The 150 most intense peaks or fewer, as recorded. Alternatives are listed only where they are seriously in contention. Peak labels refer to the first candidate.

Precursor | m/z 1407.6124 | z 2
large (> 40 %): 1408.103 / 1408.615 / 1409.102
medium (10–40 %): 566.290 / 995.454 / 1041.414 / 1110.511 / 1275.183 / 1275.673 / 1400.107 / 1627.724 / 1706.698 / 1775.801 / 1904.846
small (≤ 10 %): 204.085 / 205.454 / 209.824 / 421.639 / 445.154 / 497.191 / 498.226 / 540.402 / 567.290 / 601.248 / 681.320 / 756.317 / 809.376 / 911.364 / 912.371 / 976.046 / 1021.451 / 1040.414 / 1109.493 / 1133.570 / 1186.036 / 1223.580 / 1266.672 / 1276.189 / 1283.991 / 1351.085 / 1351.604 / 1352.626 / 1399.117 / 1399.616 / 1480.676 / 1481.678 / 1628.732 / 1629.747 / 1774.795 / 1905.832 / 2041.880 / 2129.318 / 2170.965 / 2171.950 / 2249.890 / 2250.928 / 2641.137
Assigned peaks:
- y4, 566.290
- y5, 681.320
- y6, 809.376
- y7, 995.454
- y8, 1109.493
- y10, 1351.604
- y11, 1480.676
- y12, 1627.724
- y13, 1774.795
- b4, 445.154
- b8, 911.364
- b9, 1040.414
- y4 M+1, 567.290
- b8 M+1, 912.371
- y11 M+1, 1481.678
- y12 M+1, 1628.732
- y12 M+2, 1629.747
Likeliest peptide: DAEEVTEHEFFEEINWQDLYDR 0.99
Chemical formula: C125H172N30O45; Bonds covered: 11 of 21

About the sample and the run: The sample comes from Trichoplax sp. H2. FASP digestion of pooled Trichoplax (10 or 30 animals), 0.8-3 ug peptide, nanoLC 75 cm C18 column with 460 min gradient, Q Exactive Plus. Sample details: material: whole animals. Cleavage enzyme: trypsin. Fragmented by HCD.